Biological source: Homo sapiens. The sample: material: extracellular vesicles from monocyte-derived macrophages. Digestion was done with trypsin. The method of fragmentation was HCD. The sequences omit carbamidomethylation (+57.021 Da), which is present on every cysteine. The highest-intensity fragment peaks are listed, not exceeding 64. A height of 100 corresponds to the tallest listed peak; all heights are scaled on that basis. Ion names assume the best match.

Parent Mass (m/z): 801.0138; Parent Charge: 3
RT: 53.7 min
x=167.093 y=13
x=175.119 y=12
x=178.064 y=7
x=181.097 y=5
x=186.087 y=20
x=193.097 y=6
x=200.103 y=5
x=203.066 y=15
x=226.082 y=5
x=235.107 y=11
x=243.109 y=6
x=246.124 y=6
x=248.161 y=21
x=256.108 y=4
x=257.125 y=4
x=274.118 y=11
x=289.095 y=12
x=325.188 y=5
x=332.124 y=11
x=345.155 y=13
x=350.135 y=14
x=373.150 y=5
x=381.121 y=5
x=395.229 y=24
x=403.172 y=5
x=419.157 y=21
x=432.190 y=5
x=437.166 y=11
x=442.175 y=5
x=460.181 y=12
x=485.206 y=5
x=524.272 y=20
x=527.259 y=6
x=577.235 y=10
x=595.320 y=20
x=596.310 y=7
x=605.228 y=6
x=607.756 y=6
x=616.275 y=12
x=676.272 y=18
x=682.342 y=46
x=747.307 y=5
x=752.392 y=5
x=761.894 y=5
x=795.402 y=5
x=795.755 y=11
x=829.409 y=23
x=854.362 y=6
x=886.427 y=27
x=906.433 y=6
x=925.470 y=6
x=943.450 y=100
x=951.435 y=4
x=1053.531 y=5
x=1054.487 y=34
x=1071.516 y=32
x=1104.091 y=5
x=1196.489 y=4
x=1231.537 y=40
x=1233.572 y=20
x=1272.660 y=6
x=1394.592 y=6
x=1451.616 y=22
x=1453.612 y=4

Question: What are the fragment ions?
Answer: 186.087 = int(GQ) | 200.103 = int(AAG) | 203.066 = b2 | 235.107 = int(FS) | 243.109 = int(GQG) | 246.124 = int(SW-CO) | 248.161 = y2 | 256.108 = int(SW-H2O) | 257.125 = int(AGQ) | 274.118 = int(SW) | 289.095 = int(CQ) | 332.124 = b3-H2O | 345.155 = int(SWA) | 350.135 = b3 | 381.121 = int(GYC) | 395.229 = y3 | 419.157 = b4-H2O | 437.166 = b4 | 524.272 = y4 | 527.259 = y10-H2O^2 | 605.228 = b5-H2O | 607.756 = y11-NH3^2 | 616.275 = y11^2 | 676.272 = b6-H2O | 682.342 = y6 | 747.307 = b7-H2O | 829.409 = y7 | 886.427 = y8 | 943.450 = y9 | 1054.487 = y10-NH3 | 1071.516 = y10 | 1231.537 = y11 | 1394.592 = y12 | 1451.616 = y13

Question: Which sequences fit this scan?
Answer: SDFSWAAGQGYCQGGFSAEFTK
P(correct): 0.99